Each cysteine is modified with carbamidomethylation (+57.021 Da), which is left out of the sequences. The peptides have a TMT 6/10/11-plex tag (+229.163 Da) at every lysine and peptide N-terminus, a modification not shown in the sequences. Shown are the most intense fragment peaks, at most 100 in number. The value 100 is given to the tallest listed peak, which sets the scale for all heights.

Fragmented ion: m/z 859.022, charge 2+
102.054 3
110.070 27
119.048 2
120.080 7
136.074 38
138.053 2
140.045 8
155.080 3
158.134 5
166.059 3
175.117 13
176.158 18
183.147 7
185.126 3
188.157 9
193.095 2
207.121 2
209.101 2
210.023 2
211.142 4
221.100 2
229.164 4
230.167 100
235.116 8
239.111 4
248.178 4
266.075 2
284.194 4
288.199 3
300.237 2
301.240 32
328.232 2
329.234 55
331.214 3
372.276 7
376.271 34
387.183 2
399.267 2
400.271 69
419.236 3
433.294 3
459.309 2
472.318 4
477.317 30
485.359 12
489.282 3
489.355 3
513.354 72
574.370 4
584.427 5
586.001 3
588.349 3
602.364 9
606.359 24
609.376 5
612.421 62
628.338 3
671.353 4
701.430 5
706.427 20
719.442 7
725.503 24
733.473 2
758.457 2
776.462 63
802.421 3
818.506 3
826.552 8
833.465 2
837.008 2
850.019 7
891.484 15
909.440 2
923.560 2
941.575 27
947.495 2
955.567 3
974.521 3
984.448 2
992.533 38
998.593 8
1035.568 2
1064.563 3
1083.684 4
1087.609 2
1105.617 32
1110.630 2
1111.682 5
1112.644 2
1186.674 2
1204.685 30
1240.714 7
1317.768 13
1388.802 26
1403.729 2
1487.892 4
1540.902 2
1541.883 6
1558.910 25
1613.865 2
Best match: VALVLTDGIQ(deam)TK
Confidence in the match: 99%
Chemical formula: C72[13C]8H139N15[15N]2O23
Calculated mass: 1716.0439 Da
Explained intensity: 72%
Cleavages seen: 11 of 11
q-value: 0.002
Protein's organism: Nematostella vectensis
Fragment matches: 185.126 = int. AL; 230.167 = tag ion; 284.194 = int. ALV; 301.240 = a1; 329.234 = b1; 372.276 = a2; 376.271 = y1; 387.183 = int. LTDG; 400.271 = b2; 459.309 = y2-H2O; 477.317 = y2; 485.359 = a3; 513.354 = b3; 584.427 = a4; 588.349 = y3-H2O; 606.359 = y3; 612.421 = b4; 701.430 = y4-H2O; 719.442 = y4; 725.503 = b5; 758.457 = y5-H2O; 776.462 = y5; 826.552 = b6; 850.019 = parent-H2O++; 891.484 = y6; 923.560 = b7-H2O; 941.575 = b7; 974.521 = y7-H2O; 992.533 = y7; 998.593 = b8; 1083.684 = a9; 1087.609 = y8-H2O; 1105.617 = y8; 1111.682 = b9; 1186.674 = y9-H2O; 1204.685 = y9; 1240.714 = b10; 1317.768 = y10; 1388.802 = y11

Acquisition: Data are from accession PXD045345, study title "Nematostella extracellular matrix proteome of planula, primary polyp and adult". Derived from Nematostella vectensis. Conditions of this sample: material: decellularized mesoglea (extracellular matrix). Digestion enzyme: trypsin. These spectra were measured on Q Exactive.